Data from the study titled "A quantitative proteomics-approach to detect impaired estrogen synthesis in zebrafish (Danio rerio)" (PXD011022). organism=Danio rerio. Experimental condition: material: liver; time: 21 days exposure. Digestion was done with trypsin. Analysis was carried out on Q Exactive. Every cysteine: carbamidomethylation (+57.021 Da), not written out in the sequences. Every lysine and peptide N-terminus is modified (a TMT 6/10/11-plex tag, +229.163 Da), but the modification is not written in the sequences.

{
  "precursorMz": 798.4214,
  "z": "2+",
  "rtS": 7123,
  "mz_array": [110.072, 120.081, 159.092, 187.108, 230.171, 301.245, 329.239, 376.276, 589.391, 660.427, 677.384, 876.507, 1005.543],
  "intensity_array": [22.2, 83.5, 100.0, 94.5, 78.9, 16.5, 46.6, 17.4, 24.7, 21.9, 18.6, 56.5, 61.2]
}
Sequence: VIFATDEWFAPA (confidence 90%)
Elemental formula: C75[13C]4H111N14[15N]O20; Monoisotopic mass: 1594.8234 Da; Error: +3.0 ppm; Cleavages seen: 6 of 11; Taxon: Danio rerio; Observed mass: 1594.828 Da; Stretches of unproven order: I2-F3, T5-D6, W8-A10, P11-A12
Peak assignments:
  120.081 immonium F
  159.092 immonium W
  187.108 y2
  230.171 tag ion
  301.245 a1
  329.239 b1
  589.391 b3
  660.427 b4
  876.507 b6
  1005.543 b7